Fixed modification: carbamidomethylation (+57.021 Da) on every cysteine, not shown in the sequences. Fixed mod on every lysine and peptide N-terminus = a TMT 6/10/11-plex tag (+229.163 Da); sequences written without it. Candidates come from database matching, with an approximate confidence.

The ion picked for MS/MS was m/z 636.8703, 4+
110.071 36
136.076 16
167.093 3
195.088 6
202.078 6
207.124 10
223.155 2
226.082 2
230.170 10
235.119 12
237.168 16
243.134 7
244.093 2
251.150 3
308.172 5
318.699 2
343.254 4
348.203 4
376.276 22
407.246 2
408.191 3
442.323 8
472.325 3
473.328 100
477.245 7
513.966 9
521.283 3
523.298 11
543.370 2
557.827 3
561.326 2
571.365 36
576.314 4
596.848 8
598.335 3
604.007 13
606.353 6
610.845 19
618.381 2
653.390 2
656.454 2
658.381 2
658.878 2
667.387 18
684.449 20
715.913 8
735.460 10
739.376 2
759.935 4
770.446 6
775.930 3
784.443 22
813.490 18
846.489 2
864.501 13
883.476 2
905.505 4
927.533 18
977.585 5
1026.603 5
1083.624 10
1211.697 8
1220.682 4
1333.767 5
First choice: LVEIENVGHLPHIEVYPK
Confidence: 0.50
Next best: LVELENVGHLPHIEVYPK (0.50)
I/L variants: identical fragment masses.
Fragment annotation for the leading candidate:
immonium H	110.071
immonium Y	136.076
int. GH-CO	167.093
int. GH	195.088
int. PH-CO	207.124
int. HL-CO	223.155
int. EN-H2O	226.082
cleaved tag	230.170
int. PH	235.119
y(2)^2+	237.168
int. EI	243.134
int. EN	244.093
int. HL	251.150
int. GHL	308.172
y(3)^2+	318.699
b(1)	343.254
int. HLP	348.203
y(1)	376.276
b(2)	442.323
y(2)	473.328
int. PHIE	477.245
b(12)^3+	523.298
a(3)	543.370
y(7)^2+	557.827
b(3)	571.365
int. PHIEV	576.314
b(14)^3+	604.007
y(8)^2+	606.353
b(9)^2+	610.845
y(3)-H2O	618.381
a(4)	656.454
b(10)-H2O^2+	658.381
b(10)-NH3^2+	658.878
b(10)^2+	667.387
b(4)	684.449
b(11)^2+	715.913
y(4)	735.460
int. PHIEVY	739.376
y(11)^2+	759.935
b(12)-NH3^2+	775.930
b(12)^2+	784.443
b(5)	813.490
y(5)-H2O	846.489
y(5)	864.501
b(14)^2+	905.505
b(6)	927.533
y(6)	977.585
b(7)	1026.603
b(8)	1083.624
y(8)	1211.697
b(9)	1220.682
b(10)	1333.767

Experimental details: Sampled organism(s): Chryseobacterium sp. P567. Cells lysed in 8 M urea/1% SDS with sonication, BCA quantified, reduced, alkylated, digested; peptides TMT-labelled, pooled, fractionated by high-pH C18 UPLC; fractions analysed on Orbitrap Exploris 480. Recorded for this sample: strain: WX1; material: cells; time: 24 h; medium: doxycycline degradation medium. Proteolysis: trypsin. The instrument was Orbitrap Exploris 480, and the fragmentation method was HCD.